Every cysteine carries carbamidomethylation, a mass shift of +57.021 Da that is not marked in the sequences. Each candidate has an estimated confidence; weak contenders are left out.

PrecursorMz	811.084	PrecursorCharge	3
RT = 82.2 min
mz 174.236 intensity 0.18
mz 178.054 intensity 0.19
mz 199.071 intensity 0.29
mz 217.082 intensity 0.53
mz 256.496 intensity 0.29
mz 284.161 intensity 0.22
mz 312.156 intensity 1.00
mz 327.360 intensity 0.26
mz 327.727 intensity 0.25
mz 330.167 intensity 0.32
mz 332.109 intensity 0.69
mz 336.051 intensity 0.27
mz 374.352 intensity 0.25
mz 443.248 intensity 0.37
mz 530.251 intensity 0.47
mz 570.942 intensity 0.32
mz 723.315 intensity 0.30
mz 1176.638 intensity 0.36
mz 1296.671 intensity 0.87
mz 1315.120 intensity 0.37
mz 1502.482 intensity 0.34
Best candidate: DTILNAIEQHPVVVISGDTGCGK[+8.0142]
Probability correct: 60%
Annotated peaks: 199.07 [b2-H2O]; 217.08 [b2]; 312.16 [b3-H2O]; 330.17 [b3]; 443.25 [b4]; 530.25 [y5]; 1296.67 [y13]

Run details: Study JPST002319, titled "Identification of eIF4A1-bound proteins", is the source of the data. Sampled organism(s): Homo sapiens. SILAC labelling (light naive, heavy SBP-eIF4A1); streptavidin pulldown from lysates; pulldowns pooled; LC-MS/MS on Q Exactive. Conditions of this sample: strain: HEK293; material: cells; extract: streptavidin pulldown; silac mix: light naive cells vs heavy SBP-tagged eIF4A1-expressing cells. Cleavage enzyme: trypsin. The instrument was Q Exactive.